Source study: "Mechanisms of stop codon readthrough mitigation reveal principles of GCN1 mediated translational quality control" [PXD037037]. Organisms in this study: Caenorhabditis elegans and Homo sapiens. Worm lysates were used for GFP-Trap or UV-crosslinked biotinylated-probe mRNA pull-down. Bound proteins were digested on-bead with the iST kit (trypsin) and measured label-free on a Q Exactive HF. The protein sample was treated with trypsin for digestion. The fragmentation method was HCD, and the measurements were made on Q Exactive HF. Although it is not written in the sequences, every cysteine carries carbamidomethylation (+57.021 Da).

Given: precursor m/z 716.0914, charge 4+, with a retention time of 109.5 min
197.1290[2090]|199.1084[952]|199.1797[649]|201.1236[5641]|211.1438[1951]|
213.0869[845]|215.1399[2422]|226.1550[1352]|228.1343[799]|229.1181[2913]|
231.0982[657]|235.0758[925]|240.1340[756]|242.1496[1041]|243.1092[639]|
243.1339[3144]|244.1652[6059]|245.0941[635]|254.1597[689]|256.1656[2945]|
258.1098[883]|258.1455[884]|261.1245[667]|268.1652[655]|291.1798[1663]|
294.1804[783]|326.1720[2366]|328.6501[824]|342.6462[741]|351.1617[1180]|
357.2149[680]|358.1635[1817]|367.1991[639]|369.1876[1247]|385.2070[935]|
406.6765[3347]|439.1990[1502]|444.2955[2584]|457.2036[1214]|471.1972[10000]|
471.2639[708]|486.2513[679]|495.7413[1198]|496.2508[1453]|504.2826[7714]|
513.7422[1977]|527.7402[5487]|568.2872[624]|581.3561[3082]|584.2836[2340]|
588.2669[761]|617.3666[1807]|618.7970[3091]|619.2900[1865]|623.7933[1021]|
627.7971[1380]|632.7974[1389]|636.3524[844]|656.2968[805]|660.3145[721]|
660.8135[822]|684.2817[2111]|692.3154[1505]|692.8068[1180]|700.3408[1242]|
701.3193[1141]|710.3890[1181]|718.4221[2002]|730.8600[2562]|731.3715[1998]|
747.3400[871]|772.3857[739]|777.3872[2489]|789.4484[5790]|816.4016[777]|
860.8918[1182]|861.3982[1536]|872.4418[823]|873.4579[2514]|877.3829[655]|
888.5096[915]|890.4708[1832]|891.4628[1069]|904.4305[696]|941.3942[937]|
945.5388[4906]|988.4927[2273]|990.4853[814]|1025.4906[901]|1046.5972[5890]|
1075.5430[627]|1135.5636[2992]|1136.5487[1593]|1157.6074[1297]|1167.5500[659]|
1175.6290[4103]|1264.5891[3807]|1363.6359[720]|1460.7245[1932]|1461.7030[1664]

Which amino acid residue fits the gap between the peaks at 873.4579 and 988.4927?
The gap comes to 115.0348. The residue that fits is aspartate (D), residue mass 115.0269.

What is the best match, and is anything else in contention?
- M(+15.99)NREHQELLSM(+15.99)PVEFDYEHGLVR	firm

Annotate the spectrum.
y4 at 444.2955; y5 at 581.3561; y5++ at 291.1798; y6 at 710.3890; y7 at 873.4579; y8 at 988.4927; y9 at 1135.5636; y9++ at 568.2872; y10 at 1264.5891; y10++ at 632.7974; y12 at 1460.7245; y12++ at 730.8600; y15++ at 904.4305; y17++ at 1025.4906; y19+++ at 772.3857; b5 at 684.2817; b5++ at 342.6462; b6++ at 406.6765; b7 at 941.3942; b7++ at 471.1972; b8++ at 527.7402; b9 at 1167.5500; b9++ at 584.2836; b10++ at 627.7971; b11++ at 701.3193; y10-H2O++ at 623.7933; y15-CH4SO++ at 872.4418; b10-H2O++ at 618.7970; b10-NH3++ at 619.2900; b11-H2O++ at 692.3154; b11-NH3++ at 692.8068; a5 at 656.2968; int(PVE) at 326.1720; int(PVEFD) at 588.2669

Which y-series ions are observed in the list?
y4, y5, y6, y7, y8, y9, y10, y12, y15, y17 and y19.

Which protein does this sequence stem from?
Vitellogenin-6 (vit-6, P18948, Caenorhabditis elegans), residues 111 to 133.

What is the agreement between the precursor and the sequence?
The calculated value is m/z 716.0891, and the resulting error is +3.2 ppm.

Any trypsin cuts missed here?
1 left uncut: after R3.